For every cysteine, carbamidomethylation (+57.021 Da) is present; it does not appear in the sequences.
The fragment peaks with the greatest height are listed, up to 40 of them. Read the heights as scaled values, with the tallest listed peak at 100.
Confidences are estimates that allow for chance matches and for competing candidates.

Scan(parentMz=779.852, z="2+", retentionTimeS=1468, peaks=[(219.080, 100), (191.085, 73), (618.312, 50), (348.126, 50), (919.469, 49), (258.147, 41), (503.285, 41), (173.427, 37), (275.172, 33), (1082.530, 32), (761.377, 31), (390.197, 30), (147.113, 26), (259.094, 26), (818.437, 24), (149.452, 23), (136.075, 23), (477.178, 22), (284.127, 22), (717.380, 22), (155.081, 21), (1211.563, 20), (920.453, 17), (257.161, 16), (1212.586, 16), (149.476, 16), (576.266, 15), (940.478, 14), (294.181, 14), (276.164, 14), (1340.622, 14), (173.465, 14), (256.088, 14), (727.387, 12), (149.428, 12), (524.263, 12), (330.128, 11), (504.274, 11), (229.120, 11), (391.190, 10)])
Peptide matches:
1. M(+15.99)AEEYTTVDLDQK (confident)
Formula: C65H103N15O27S; Calculated mass: 1557.6869 Da; Backbone bonds with an ion: 11 of 12; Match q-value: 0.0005
Peak identities: 219.080 b2; 191.085 a2; 618.312 y5; 348.126 b3; 919.469 y8; 258.147 y2-NH3; 503.285 y4; 275.172 y2; 1082.530 y9; 390.197 y3; 147.113 y1; 259.094 int(EE); 818.437 y7; 136.075 Y immonium; 284.127 b3-CH4SO; 717.380 y6; 155.081 b2-CH4SO; 1211.563 y10; 257.161 y2-H2O; 1340.622 y11; 330.128 int(AEE); 229.120 int(DL)

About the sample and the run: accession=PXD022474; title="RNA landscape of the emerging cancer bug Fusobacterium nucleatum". Taxon: Fusobacterium nucleatum subsp. nucleatum ATCC 23726. Sample details: strain: ATCC 23726. The sample was digested using trypsin. Setup: Orbitrap Fusion, HCD.